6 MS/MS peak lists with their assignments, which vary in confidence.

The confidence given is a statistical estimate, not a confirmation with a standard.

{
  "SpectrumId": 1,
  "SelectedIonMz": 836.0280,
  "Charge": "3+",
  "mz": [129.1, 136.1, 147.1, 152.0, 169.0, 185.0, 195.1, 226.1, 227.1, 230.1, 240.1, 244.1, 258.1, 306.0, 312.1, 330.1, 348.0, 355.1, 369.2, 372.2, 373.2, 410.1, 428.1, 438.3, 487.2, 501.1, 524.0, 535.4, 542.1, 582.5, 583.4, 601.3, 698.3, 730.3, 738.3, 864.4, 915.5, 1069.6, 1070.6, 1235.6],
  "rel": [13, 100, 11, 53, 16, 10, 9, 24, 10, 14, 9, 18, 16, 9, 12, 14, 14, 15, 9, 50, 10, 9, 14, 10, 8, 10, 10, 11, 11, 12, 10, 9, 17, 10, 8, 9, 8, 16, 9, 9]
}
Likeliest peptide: none found

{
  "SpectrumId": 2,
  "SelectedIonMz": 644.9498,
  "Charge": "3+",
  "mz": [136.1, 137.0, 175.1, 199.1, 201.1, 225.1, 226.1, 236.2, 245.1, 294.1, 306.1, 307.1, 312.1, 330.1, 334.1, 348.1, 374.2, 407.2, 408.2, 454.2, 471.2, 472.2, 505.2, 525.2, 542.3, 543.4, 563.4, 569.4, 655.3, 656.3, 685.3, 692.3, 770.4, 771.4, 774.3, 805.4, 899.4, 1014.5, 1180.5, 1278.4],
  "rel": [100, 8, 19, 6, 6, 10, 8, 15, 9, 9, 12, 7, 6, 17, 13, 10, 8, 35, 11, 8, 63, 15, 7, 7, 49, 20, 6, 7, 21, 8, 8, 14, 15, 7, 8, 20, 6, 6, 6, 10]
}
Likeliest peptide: HSS[Phospho]LPTESDEDIAPAQR
Probability: 50%
Next best: HSSLPT[Phospho]ESDEDIAPAQR, 25%; HSSLPTES[Phospho]DEDIAPAQR, 15%; HS[Phospho]SLPTESDEDIAPAQR, 10%
Too few site-determining ions to place the modification firmly.
Ions assigned under the best match: 175.1 = y1, 225.1 = b2, 236.2 = y4++, 294.1 = b3-H3PO4, 374.2 = y3, 407.2 = b4-H3PO4, 408.2 = b4-H3PO4 isotope, 454.2 = y4-NH3, 471.2 = y4, 472.2 = y4 isotope, 505.2 = b4, 525.2 = y5-NH3, 542.3 = y5, 543.4 = y5 isotope, 655.3 = y6, 656.3 = y6 isotope, 685.3 = b6-H2O, 770.4 = y7, 899.4 = y8, 1014.5 = y9, 1180.5 = b11-H3PO4, 1278.4 = b11

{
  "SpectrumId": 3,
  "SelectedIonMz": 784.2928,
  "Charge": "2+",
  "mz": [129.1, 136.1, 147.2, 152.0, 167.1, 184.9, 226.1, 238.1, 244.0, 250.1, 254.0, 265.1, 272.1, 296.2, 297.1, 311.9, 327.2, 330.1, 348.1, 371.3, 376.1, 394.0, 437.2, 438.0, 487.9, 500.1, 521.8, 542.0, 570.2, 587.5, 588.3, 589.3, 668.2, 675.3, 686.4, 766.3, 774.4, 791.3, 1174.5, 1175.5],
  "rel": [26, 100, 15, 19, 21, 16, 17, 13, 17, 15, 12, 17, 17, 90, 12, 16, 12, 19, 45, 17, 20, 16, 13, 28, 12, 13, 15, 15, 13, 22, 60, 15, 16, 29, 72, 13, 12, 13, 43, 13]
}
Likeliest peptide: none found

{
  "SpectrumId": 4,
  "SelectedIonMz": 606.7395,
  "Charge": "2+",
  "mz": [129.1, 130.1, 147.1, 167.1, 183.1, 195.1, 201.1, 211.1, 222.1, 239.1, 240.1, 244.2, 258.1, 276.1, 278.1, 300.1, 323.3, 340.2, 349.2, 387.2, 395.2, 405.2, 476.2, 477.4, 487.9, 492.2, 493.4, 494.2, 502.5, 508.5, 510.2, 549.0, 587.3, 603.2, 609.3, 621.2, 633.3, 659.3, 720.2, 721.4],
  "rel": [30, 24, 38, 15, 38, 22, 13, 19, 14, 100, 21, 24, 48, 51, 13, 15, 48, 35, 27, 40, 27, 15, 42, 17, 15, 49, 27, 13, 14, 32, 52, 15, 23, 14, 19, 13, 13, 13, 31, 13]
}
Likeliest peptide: THTPS[Phospho]PTS[Phospho]PK
Probability: 60%
Next best: THTPS[Phospho]PT[Phospho]SPK, 30%
Too few site-determining ions to place the modification firmly.
Ions assigned under the best match: 129.1 = y1-H2O, 147.1 = y1, 211.1 = a2, 239.1 = b2, 244.2 = y2, 340.2 = b3, 487.9 = y8++, 609.3 = y5

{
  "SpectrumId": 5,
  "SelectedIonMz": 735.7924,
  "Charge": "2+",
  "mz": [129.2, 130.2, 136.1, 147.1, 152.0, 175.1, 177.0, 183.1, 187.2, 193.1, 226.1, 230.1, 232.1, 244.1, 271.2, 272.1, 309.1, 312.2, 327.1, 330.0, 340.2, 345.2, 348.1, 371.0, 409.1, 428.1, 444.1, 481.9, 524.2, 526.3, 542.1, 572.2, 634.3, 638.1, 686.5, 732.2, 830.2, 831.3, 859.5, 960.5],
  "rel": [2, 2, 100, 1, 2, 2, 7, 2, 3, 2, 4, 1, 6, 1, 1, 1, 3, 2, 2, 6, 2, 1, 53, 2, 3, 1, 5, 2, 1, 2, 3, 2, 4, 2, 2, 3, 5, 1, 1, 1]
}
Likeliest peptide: no peptide assigned

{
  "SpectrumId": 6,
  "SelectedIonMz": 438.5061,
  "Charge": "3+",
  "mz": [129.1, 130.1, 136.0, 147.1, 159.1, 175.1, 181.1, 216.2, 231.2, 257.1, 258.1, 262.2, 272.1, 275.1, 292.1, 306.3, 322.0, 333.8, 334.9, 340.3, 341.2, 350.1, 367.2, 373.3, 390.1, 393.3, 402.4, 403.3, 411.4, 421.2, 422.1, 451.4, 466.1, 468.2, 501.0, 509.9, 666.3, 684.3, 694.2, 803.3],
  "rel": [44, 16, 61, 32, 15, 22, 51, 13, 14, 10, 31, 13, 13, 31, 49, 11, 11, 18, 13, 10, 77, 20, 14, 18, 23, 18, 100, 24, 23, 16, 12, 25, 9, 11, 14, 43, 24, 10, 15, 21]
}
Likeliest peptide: none found

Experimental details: The origin of the sample is Mus musculus. Instrument for these spectra: Orbitrap Fusion Lumos. Fragment tolerance: 0.5 m/z.